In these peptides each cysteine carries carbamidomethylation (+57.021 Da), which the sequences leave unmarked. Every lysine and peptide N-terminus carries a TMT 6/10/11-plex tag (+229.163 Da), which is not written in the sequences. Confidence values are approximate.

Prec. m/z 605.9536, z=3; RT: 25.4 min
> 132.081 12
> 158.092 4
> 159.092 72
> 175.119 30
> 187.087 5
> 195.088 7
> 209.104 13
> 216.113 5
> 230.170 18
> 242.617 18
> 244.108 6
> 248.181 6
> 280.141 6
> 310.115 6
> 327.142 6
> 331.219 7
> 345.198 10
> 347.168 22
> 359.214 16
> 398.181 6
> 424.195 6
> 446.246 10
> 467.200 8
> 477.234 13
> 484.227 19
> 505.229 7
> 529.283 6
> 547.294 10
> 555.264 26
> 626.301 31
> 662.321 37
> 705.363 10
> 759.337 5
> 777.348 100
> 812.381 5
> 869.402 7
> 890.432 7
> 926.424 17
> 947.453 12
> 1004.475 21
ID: ESTDDLGGWAAHGDR
Match confidence: very strong
Competing matches: nothing close
Modifications: only the fixed ones
Elemental formula: C73[13C]4H115N22[15N]O28
Explained intensity: 88%
Backbone bonds with an ion: 13 of 14
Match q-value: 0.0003
From protein: Reticulon-3 (Rtn3, Q6RJR6)
Protein positions: 233-247
Taxon: Rattus norvegicus
Annotated peaks:
ion	m/z
y1-NH3	158.092
immonium W	159.092
y1	175.119
internal-HG	195.088
internal-AH	209.104
internal-GW-CO	216.113
whole tag	230.170
y4 2+	242.617
internal-GW	244.108
internal-AAH	280.141
internal-HGD	310.115
a1	331.219
y3	347.168
b1	359.214
y7-NH3 2+	398.181
b2	446.246
y4-NH3	467.200
y4	484.227
b3-H2O	529.283
b3	547.294
y5	555.264
y6	626.301
b4	662.321
b5-H2O	759.337
b5	777.348
y7	812.381
y8	869.402
b6	890.432
y9	926.424
b7	947.453
b8	1004.475

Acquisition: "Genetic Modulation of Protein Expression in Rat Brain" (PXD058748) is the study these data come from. The origin of the sample is Rattus norvegicus. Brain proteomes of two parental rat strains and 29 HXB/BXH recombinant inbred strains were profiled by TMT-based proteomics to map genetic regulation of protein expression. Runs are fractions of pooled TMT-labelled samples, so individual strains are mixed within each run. The sample: material: whole brain. Enzyme: trypsin. Instrument = Orbitrap Fusion; fragmentation = HCD.